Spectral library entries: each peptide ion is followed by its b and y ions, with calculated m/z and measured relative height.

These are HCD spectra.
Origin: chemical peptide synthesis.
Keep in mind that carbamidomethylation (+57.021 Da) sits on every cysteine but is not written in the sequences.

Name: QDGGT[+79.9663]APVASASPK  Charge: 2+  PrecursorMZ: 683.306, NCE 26
147.113:4 y1
244.093:11 b2
244.166:15 y2
301.114:3 b3
331.198:7 y3
358.136:3 b4
378.716:4 y8²⁺
402.235:2 y4
489.267:12 y5
560.304:21 y6
659.372:5 y7
756.425:100 y8
827.462:20 y9
1122.519:11 y12

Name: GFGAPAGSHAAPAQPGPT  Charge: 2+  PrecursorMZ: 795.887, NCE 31
205.097:2 b2
217.118:54 y2
262.119:13 b3
274.140:15 y3
333.156:3 b4
371.193:100 y4
499.251:2 y5
610.794:2 b14²⁺
667.341:6 y7
782.358:3 b9
853.395:8 b10
924.432:27 b11
1092.522:6 b13
1220.581:52 b14
1258.617:7 y14
1374.655:6 b16

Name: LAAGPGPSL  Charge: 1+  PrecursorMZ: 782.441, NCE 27
313.187:1 b4
316.187:16 y3
373.208:4 y4
410.240:2 b5
467.261:14 b6
470.261:100 y5
527.282:64 y6
564.314:2 b7
598.320:35 y7
651.346:8 b8
669.357:4 y8

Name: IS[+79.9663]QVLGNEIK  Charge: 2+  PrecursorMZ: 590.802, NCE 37
147.113:23 y1
260.197:31 y2
281.090:4 b2
337.198:1 y6²⁺
389.239:9 y3
503.282:12 y4
508.217:1 b4
560.304:88 y5
673.388:100 y6
772.456:34 y7
900.515:3 y8
1067.513:1 y9

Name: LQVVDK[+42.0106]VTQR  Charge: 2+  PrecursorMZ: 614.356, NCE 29
175.119:5 y1
242.150:89 b2
303.178:4 y2
341.218:27 b3
394.717:1 y6²⁺
404.225:14 y3
440.287:3 b4
444.251:2 y7²⁺
493.785:2 y8²⁺
503.294:10 y4
555.314:1 b5
557.814:4 y9²⁺
673.399:18 y5
725.419:2 b6
788.426:47 y6
887.495:69 y7
986.563:100 y8
1114.621:1 y9

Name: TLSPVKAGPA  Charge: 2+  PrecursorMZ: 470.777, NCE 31
187.108:15 y2
215.139:82 b2
244.129:15 y3
302.171:21 b3
320.195:89 y7²⁺
363.711:32 y8²⁺
443.261:45 y5
542.330:33 y6
639.382:82 y7
726.414:100 y8

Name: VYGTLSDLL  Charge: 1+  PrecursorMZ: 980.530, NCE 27
245.186:8 y2
263.139:23 b2
320.160:15 b3
421.208:58 b4
447.245:9 y4
534.292:40 b5
560.329:17 y5
621.324:18 b6
661.377:7 y6
736.351:100 b7
849.435:64 b8
881.461:8 y8

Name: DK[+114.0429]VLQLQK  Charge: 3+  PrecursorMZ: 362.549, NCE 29
147.113:49 y1
275.171:42 y2
358.172:57 b2
388.255:60 y3
457.241:100 b3
516.314:54 y4
570.325:10 b4
629.398:43 y5
728.466:10 y6

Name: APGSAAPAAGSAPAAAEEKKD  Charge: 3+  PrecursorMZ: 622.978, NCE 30
169.097:23 b2
226.119:4 b3
262.140:9 y2
313.151:11 b4
360.182:2 y6²⁺
384.188:23 b5
390.235:9 y3
395.701:5 y7²⁺
431.219:2 y8²⁺
455.225:27 b6
479.746:100 y9²⁺
515.264:9 y10²⁺
519.277:5 y4
552.278:5 b7
558.780:2 y11²⁺
587.291:4 y12²⁺
622.810:5 y13²⁺
623.315:44 b8
648.320:6 y5
658.328:2 y14²⁺
694.352:7 b9
706.854:41 y15²⁺
719.357:11 y6
742.373:11 y16²⁺
751.373:9 b10
777.892:4 y17²⁺
790.394:14 y7
821.408:9 y18²⁺
838.405:11 b11
849.918:12 y19²⁺
861.431:10 y8
898.445:2 y20²⁺
909.442:15 b12
958.484:43 y9
1029.521:3 y10
1116.553:2 y11
1173.575:4 y12
1244.612:2 y13
1412.702:2 y15

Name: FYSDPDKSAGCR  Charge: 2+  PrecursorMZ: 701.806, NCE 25
175.119:3 y1
311.139:37 b2
392.171:5 y3
398.171:10 b3
445.711:42 y8²⁺
463.208:4 y4
503.225:19 y9²⁺
513.198:44 b4
546.741:80 y10²⁺
550.240:18 y5
628.272:33 y11²⁺
678.335:21 y6
725.278:8 b6
853.373:4 b7
890.415:100 y8
1005.442:10 y9
1092.474:35 y10

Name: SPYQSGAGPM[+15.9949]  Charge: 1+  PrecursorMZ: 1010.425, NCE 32
166.053:6 y1
185.092:13 b2
263.106:100 y2
320.127:85 y3
348.155:18 b3
391.165:18 y4
448.186:15 y5
476.214:37 b4
535.218:23 y6
563.246:19 b5
620.267:12 b6
691.305:24 b7
748.326:20 b8
826.340:2 y8
845.379:2 b9
923.393:2 y9

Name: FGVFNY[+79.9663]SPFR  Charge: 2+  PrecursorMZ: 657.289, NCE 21
175.119:6 y1
205.097:23 b2
304.166:55 b3
322.187:1 y2
419.240:19 y3
451.234:16 b4
505.710:57 y7²⁺
506.272:42 y4
555.244:34 y8²⁺
565.277:10 b5
583.755:10 y9²⁺
749.302:34 y5
808.307:11 b6
863.345:69 y6
895.339:5 b7
1010.413:100 y7
1109.482:4 y8
1139.460:4 b9
1166.503:6 y9